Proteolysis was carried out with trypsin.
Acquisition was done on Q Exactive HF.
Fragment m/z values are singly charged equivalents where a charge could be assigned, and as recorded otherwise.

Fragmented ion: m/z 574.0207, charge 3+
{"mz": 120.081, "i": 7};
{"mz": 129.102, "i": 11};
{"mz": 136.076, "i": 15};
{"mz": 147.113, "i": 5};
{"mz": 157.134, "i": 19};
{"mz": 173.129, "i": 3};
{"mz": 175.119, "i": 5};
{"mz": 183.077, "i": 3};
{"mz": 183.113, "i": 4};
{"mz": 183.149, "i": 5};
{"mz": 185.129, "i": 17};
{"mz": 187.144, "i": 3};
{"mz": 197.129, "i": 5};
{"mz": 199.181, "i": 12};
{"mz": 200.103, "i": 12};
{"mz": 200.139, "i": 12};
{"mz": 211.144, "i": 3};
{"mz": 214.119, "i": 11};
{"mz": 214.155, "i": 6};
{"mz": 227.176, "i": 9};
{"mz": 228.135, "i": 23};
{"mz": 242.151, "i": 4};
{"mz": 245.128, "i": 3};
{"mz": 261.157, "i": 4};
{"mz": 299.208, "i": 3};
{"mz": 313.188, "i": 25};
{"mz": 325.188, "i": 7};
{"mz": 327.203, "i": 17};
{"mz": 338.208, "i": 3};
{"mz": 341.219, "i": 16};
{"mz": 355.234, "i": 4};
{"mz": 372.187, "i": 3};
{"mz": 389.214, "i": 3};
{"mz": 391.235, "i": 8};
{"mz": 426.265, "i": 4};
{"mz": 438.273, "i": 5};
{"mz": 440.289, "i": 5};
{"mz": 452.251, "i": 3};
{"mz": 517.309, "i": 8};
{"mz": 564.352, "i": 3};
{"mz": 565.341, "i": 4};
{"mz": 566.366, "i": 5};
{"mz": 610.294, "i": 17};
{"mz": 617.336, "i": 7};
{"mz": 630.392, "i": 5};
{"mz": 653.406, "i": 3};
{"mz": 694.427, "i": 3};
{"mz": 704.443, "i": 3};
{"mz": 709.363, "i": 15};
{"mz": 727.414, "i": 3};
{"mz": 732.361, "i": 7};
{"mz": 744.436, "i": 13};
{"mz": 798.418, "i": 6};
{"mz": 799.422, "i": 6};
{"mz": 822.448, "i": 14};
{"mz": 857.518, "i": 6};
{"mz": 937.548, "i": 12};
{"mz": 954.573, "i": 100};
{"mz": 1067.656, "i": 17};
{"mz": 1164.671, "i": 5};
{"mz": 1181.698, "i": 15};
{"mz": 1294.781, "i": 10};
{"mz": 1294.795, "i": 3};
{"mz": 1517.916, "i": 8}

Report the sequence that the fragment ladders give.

The precursor at m/z 574.0207, charge 3+, has a neutral mass of 1719.040 Da.

y ions, from the C-terminus, starting at water plus a proton (19.018):
y1 147.113: +128.095 = K
y2 261.157: +114.044 = N
y3 389.214: +128.057 = Q
y4 517.309: +128.095 = K
y5 630.392: +113.083 = L/I
y6 744.436: +114.044 = N
y7 857.518: +113.082 = L/I
y8 954.573: +97.055 = P
y9 1067.656: +113.083 = L/I
y10 1181.698: +114.042 = N
y11 1294.781: +113.083 = L/I
Last y ion to whole peptide (MH+): 425.27 = a stretch that the mass alone does not identify

We read the b series from the N-terminus, starting from a proton (1.007):
b2 185.129: +184.122 = possibly A + L/I
b3 313.188: +128.059 = Q
b(n) 653.406: +340.218 = a stretch that the mass alone does not identify

Across the two ladders, b 313.188 to the complement of y 1294.781: 113.09 = L/I

So far the sequence reads {184.122}QLLNLPLNLKQNK, with masses in place of the unread parts. Mass does not tell L from I, so L stands for either.

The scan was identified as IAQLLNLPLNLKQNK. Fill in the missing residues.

IA weighs 184.121, for the gap of 184.122.
Its calculated mass is 1719.041 Da, and the precursor gives 1719.040.

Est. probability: 99%
Peak identities: 129.10 y1-H2O, 147.11 y1, 157.13 a2, 183.15 internal-LP-CO, 185.13 b2, 199.18 internal-LL-CO, 200.10 internal-AQ, 200.14 internal-LN-CO, 211.14 internal-LP, 214.16 internal-QL-CO, 227.18 internal-LL, 228.14 internal-LN, 242.15 internal-QL, 261.16 y2, 313.19 b3, 325.19 internal-NLP, 341.22 internal-LLN, 355.23 internal-QLL, 372.19 y3-NH3, 389.21 y3, 438.27 internal-LNLP, 517.31 y4, 566.37 internal-PLNLK, 630.39 y5, 653.41 b6, 694.43 internal-PLNLKQ, 704.44 y12++, 727.41 y6-NH3, 744.44 y6, 857.52 y7, 937.55 y8-NH3, 954.57 y8, 1067.66 y9, 1164.67 y10-NH3, 1181.70 y10, 1294.78 y11